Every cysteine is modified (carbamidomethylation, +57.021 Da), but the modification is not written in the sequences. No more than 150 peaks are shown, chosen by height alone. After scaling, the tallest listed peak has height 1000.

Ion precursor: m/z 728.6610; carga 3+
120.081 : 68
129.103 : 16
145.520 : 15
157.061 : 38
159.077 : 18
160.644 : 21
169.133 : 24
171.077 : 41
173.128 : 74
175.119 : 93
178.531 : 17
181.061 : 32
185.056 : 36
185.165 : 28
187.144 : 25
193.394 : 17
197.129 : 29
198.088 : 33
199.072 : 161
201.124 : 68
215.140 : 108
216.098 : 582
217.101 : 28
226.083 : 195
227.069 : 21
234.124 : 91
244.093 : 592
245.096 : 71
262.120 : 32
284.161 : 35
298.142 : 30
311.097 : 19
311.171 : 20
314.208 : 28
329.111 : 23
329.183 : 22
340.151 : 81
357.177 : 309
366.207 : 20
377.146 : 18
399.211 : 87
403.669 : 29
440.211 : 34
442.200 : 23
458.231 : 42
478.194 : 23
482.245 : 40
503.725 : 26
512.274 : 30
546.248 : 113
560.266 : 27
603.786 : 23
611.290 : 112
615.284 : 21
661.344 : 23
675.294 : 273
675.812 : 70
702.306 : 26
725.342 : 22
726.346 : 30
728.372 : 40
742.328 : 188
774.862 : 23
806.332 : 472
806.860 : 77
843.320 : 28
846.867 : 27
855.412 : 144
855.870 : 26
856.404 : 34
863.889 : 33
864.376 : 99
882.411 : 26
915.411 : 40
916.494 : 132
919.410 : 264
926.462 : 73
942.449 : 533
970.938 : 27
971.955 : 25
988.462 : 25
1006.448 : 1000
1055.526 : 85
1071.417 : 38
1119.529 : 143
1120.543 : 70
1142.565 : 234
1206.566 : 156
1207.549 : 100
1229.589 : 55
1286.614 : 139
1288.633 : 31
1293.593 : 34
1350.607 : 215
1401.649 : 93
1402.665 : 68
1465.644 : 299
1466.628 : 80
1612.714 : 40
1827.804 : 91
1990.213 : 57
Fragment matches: 175.119 y1 +R, 399.211 y3 +SH, 546.248 y4 +M[Oxidation], 675.294 y5 +E, 806.332 y6 +M, 403.669 y6^2, 919.410 y7 +L, 1006.448 y8 +S, 503.725 y8^2, 1119.529 y9 +I, 560.266 y9^2, 1206.566 y10 +S, 603.786 y10^2, 1293.593 y11 +S, 1350.607 y12 +G, 675.812 y12^2, 1465.644 y13 +D, 1612.714 y14 +F, 806.860 y14^2, 863.889 y15^2 +N, 1827.804 y16 +T, 970.938 y17^2 +L, 244.093 b2 +NE, 357.177 b3 +L, 458.231 b4 +T, 482.245 y4-CH4SO, 611.290 y5-CH4SO, 742.328 y6-CH4SO, 855.412 y7-CH4SO, 942.449 y8-CH4SO, 1055.526 y9-CH4SO, 1142.565 y10-CH4SO, 1229.589 y11-CH4SO, 1286.614 y12-CH4SO, 1401.649 y13-CH4SO, 774.862 y14-CH4SO^2, 226.083 b2-H2O, 227.069 b2-NH3, 340.151 b3-NH3, 440.211 b4-H2O, 702.306 b6-NH3, 216.098 a2, 329.183 a3, 173.128 SI-CO internal, 187.144 LT-CO internal, 197.129 LT-H2O internal, 201.124 SI internal, 215.140 LT internal, 234.124 NF-CO internal, 262.120 NF internal, 314.208 ISL internal, 377.146 NFD internal, 478.194 TNFD internal, 120.081 Imm-F, 217.101 a2+i, 245.096 b2+i
Sequences that fit:
1. NELTNFDGSSISLMEM[Oxidation]SHR | very high, 99%
PTMs: oxidation on M16
Precursor error: -0.5 ppm
Explained intensity: 81%
Cleavages seen: 16 of 18
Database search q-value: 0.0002
Source protein: Phosphoserine aminotransferase (LOC113500574, A0A7E5W997)
Residues: 24-42
Protein's organism: Trichoplusia ni
Residues whose order the peaks leave open: N1-E2, S17-H18

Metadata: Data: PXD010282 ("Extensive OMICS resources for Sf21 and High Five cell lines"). Species in the dataset: Spodoptera frugiperda and Trichoplusia ni. Protease used: trypsin. Where isotope peaks gave a fragment's charge, it was converted to its singly charged m/z.